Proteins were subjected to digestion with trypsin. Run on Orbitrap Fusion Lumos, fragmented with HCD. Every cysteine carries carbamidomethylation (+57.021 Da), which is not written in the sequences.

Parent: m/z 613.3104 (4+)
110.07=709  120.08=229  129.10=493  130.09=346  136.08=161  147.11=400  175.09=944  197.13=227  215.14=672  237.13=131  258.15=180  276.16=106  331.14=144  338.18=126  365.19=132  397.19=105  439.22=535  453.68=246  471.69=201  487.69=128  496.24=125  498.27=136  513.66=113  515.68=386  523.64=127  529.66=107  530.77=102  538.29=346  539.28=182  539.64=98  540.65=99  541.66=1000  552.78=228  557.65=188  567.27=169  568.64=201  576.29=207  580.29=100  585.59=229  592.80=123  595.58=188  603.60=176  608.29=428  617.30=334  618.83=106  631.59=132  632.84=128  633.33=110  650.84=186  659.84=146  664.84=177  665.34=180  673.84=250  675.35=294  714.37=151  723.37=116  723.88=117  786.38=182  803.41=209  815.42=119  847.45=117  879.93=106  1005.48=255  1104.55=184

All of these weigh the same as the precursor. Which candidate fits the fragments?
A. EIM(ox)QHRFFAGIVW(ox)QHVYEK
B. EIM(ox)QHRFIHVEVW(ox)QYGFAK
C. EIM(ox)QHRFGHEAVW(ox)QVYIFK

The answer is EIM(ox)QHRFFAGIVW(ox)QHVYEK, option A. b and y ions matched in the spectrum: 14 for A, 3 for B and 3 for C.

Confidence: 85%
Explained peaks: 110.07 -> H immonium | 120.08 -> F immonium | 129.10 -> y1-H2O | 130.09 -> y1-NH3 | 136.08 -> Y immonium | 147.11 -> y1 | 215.14 -> a2 | 237.13 -> int HV | 258.15 -> y2-H2O | 276.16 -> y2 | 331.14 -> int W(ox)Q | 338.18 -> y5²⁺ | 365.19 -> int QHV | 397.19 -> b6-H2O²⁺ | 439.22 -> y3 | 498.27 -> y12³⁺ | 538.29 -> y4 | 552.78 -> y8²⁺ | 567.27 -> int VW(ox)QH | 608.29 -> b10-H2O²⁺ | 617.30 -> b10²⁺ | 664.84 -> b11-H2O²⁺ | 665.34 -> b11-NH3²⁺ | 673.84 -> b11²⁺ | 675.35 -> y5 | 714.37 -> b12-H2O²⁺ | 723.37 -> b12²⁺ | 786.38 -> y6-NH3 | 803.41 -> y6 | 815.42 -> b13-H2O²⁺ | 879.93 -> b14-NH3²⁺ | 1005.48 -> y7 | 1104.55 -> y8